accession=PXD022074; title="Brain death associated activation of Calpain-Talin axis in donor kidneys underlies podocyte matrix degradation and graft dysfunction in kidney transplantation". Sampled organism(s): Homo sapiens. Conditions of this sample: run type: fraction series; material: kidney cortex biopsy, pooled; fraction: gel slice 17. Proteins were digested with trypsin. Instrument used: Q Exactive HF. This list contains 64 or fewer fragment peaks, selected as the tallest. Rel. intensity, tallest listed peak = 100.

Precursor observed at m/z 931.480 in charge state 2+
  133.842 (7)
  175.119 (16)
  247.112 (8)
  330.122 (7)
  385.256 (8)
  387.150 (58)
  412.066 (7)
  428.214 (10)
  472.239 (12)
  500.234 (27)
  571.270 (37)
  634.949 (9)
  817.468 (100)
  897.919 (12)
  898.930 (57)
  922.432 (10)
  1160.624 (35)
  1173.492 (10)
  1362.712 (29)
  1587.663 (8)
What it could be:
1. [+42.0106]-AASDIAMTELPPTHPIR | 0.40
2. something unlisted | 0.60
Ion assignments: 175.119: y1+, 385.256: y3+, 387.150: b4+, 472.239: a5+, 500.234: b5+, 571.270: b6+, 817.468: y7+, 1160.624: y10+, 1362.712: y12+